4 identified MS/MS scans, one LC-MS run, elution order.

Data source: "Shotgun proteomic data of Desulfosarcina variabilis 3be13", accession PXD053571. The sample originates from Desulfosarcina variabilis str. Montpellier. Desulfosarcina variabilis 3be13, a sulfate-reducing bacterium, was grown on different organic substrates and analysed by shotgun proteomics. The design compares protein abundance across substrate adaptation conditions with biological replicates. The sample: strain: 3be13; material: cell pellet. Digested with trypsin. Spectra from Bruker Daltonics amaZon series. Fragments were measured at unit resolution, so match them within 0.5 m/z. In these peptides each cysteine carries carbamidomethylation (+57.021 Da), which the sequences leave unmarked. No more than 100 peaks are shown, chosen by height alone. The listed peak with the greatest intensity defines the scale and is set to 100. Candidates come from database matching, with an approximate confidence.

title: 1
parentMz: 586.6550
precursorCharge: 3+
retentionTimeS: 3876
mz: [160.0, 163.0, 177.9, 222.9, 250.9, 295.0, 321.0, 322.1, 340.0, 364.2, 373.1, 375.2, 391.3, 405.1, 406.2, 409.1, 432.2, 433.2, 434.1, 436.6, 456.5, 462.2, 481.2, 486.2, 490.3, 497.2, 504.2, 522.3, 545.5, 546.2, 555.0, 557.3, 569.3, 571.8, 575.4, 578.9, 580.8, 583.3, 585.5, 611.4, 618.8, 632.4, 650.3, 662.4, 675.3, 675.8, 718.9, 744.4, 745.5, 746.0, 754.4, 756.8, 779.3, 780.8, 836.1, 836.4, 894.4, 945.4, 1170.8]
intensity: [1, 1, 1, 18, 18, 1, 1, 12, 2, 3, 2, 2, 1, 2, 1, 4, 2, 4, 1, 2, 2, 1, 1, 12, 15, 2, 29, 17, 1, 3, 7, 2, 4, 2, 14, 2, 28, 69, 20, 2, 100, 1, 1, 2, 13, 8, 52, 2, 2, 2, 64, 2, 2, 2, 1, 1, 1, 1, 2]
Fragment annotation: y10²⁺ = 618.8 | b5-H2O = 504.2 | prec-H2O³⁺ = 580.8 | b5 = 522.3 | y4 or y8²⁺ = 490.3 | y11²⁺ = 675.3 | y9²⁺ = 555.0 | b4 = 409.1 | y6 = 745.5
Plausible peptides:
1. SHLALKEAYRVLTEK [high]

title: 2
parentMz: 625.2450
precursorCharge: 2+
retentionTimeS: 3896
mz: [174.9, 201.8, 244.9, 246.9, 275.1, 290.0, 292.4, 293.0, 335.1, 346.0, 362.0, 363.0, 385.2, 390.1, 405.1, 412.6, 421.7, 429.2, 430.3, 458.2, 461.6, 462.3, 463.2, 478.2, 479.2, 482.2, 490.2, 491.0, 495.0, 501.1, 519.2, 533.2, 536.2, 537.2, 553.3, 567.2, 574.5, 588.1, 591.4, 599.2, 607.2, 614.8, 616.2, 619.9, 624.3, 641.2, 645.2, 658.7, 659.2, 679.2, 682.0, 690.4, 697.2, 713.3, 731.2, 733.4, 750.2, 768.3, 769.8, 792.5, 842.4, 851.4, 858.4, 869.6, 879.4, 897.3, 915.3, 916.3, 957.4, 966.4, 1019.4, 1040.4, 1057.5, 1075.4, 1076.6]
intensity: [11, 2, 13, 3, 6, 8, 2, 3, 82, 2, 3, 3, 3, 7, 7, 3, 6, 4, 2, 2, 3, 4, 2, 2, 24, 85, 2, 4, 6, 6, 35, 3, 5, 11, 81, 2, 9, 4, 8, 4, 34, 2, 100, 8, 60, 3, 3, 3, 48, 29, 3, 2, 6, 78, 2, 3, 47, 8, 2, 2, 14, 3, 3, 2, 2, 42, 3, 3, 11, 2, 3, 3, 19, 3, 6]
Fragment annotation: prec-H2O²⁺ = 616.2 | y3 = 482.2 | y2 = 335.1 | y4 = 553.3 | y5 = 713.3 | b6-H2O = 750.2 | b7-H2O = 897.3 | b4-H2O = 519.2 | b5-H2O = 679.2 | y7²⁺ = 479.2 | b8-H2O = 1057.5 | y6 = 842.4 | b4 = 537.2 | y7 = 957.4 | b6 = 768.3 | b3-H2O = 390.1 | y6²⁺ = 421.7 | b2-H2O = 275.1 | b5 = 697.2 | y4-NH3 = 536.2 | b7 = 915.3 | b8 = 1075.4
Plausible peptides:
1. EYDECAFCR [very high]

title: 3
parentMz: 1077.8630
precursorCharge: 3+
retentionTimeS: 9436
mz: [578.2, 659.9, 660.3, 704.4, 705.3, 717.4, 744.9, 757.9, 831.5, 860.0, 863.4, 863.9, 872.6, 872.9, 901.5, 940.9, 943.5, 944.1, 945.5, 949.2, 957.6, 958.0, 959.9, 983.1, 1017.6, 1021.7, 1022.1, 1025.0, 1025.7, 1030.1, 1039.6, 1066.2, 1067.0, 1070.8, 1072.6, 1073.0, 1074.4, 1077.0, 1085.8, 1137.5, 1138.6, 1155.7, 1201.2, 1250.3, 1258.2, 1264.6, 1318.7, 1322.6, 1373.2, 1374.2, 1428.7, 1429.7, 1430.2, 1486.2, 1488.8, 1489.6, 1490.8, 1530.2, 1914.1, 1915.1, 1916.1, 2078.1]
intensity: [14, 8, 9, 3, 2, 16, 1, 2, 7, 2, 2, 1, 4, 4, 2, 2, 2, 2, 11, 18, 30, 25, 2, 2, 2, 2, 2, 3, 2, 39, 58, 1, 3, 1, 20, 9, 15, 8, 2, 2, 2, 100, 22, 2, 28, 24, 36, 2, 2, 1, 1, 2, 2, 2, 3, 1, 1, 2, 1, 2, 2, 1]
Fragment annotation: y10 = 1155.7 | b18-H2O²⁺ = 1030.1 | y11 = 1318.7 | b17²⁺ = 957.6 | b22²⁺ = 1258.2 | y22²⁺ = 1264.6 | b21²⁺ = 1201.2 | y6 = 717.4 | y19²⁺ = 1074.4 | y10²⁺ = 578.2 | y8 = 945.5 | y11²⁺ = 659.9 | y7 = 831.5 | b15²⁺ = 872.9 | b6 = 704.4 | y13 = 1488.8 | y18²⁺ = 1025.7 | y23²⁺ = 1322.6 | y10-NH3 = 1138.6 | b26²⁺ = 1486.2 | b15-H2O²⁺ = 863.4 | y13+i = 1489.6
Plausible peptides:
1. LNIFTDPQRPMTVTEGIYPINNPDENSR [very high]

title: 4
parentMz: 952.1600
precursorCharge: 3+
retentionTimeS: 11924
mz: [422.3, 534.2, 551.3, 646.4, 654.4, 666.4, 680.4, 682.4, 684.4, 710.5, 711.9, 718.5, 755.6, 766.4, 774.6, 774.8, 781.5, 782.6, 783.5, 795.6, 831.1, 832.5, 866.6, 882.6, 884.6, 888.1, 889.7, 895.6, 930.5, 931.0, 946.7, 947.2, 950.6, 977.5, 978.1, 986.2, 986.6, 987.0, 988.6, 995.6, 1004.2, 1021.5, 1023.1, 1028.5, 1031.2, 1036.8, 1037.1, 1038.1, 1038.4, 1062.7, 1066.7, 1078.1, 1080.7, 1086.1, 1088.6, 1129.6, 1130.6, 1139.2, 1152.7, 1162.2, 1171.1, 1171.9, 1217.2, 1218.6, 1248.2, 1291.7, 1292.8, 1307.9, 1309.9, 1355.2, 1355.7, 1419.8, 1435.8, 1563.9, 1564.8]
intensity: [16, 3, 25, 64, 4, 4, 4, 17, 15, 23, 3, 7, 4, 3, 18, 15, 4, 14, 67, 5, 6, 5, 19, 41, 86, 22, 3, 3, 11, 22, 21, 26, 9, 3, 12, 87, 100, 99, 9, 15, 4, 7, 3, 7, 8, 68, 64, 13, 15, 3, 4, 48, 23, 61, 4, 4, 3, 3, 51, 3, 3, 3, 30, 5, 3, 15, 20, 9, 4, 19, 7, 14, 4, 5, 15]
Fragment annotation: b18²⁺ = 987.0 | y17²⁺ = 986.2 | b8 = 884.6 | y18²⁺ = 1036.8 | b7 = 783.5 | y11²⁺ = 646.4 | y19²⁺ = 1086.1 | b21²⁺ = 1152.7 | b20-H2O²⁺ = 1078.1 | y7 = 882.6 | b22²⁺ = 1217.2 | y4 = 551.3 | b10 = 1080.7 | y12²⁺ = 710.5 | b17²⁺ = 931.0 | y15²⁺ = 888.1 | b24²⁺ = 1355.2 | b8-H2O = 866.6 | y13²⁺ = 774.6 | y5 = 682.4 | y3 = 422.3 | b6 = 684.4 | y8 = 995.6 | y11 = 1291.7 | y12 = 1419.8 | b14²⁺ = 782.6 | b12 = 1307.9 | b13²⁺ = 718.5 | b14 = 1563.9 | y6 = 795.6 | b6-H2O = 666.4 | b12²⁺ = 654.4 | y9 = 1066.7 | b13 = 1435.8 | y21-H2O²⁺ = 1162.2 | y21²⁺ = 1171.1 | b10-H2O = 1062.7
Plausible peptides:
1. IWVDGIVTPVNIQQPQAISLMEFQK [very high]